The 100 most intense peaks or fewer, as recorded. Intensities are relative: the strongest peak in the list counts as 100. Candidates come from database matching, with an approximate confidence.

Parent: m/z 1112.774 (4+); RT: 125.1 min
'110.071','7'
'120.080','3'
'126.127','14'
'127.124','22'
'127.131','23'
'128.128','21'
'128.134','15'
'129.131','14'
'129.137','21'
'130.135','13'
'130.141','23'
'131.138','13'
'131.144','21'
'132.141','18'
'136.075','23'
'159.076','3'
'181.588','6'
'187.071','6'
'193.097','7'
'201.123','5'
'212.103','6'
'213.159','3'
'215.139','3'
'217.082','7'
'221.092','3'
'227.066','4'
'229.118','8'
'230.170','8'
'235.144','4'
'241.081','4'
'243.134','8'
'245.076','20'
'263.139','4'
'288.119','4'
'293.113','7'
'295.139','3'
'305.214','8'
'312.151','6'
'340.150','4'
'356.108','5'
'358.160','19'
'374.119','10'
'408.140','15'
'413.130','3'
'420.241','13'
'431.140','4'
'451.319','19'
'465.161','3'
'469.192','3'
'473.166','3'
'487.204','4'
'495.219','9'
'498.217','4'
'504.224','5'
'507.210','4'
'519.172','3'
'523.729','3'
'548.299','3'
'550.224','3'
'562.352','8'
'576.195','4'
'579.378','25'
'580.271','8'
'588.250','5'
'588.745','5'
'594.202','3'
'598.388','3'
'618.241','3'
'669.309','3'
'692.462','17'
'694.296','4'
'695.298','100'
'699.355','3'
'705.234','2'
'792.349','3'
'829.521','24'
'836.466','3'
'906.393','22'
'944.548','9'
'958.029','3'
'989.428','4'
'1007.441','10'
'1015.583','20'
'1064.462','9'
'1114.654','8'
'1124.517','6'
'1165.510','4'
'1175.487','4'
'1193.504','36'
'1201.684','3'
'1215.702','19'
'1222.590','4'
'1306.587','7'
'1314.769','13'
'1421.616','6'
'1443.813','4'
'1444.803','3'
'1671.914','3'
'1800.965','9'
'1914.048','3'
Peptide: (tmtpro)-DC(cam)DPNTGEIDEEGYEDEYVLEDLEVTVADHIQK(tmtpro)
Match probability: 0.99
Could also be: n/a
Modifications: a TMTpro tag on the N-terminus, carbamidomethylation on C2 and a TMTpro tag on K33
Monoisotopic mass: 4447.0670 Da
Bond coverage: 23 of 32
Taxon: Mus musculus
What each peak is:
451.32	y1
579.38	y2
692.46	y3
829.52	y4
944.55	y5
1015.58	y6
1114.65	y7
1215.70	y8
1314.77	y9
1443.81	y10
1671.91	y12
836.47	y12++
1800.97	y13
1914.05	y14
420.24	b1
580.27	b2
695.30	b3
792.35	b4
906.39	b5
1007.44	b6
1064.46	b7
1193.50	b8
1306.59	b9
1421.62	b10
562.35	y2-NH3
989.43	b6-H2O
1175.49	b8-H2O
1165.51	a8
159.08	int. TG
187.07	int. GE
193.10	int. GY-CO
201.12	int. VT
212.10	int. PN
213.16	int. VL
215.14	int. EI-CO
217.08	int. DE-CO
221.09	int. GY
227.07	int. DE-H2O
229.12	int. ID
235.14	int. YV-CO
243.13	int. EI
245.08	int. DE
263.14	int. YV
288.12	int. TGE
293.11	int. YE
340.15	int. EID-H2O
356.11	int. DEE-H2O
358.16	int. EID
374.12	int. DEE
408.14	int. YED
431.14	int. DEEG
465.16	int. GYED
487.20	int. EIDE
507.21	int. DEYV
110.07	imm. H
136.08	imm. Y
305.21	cleaved tag
126.13	reporter ion
127.12	reporter ion
127.13	reporter ion
128.13	reporter ion
128.13	reporter ion
129.13	reporter ion
129.14	reporter ion
130.14	reporter ion
130.14	reporter ion
131.14	reporter ion
131.14	reporter ion
132.14	reporter ion

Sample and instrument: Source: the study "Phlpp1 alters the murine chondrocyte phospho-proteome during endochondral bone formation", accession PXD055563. The sample originates from Mus musculus. Sample details: material: chondrocytes; extract: total protein (unenriched); fraction: 07. Digestion protease: trypsin. Measured on Orbitrap Fusion Lumos.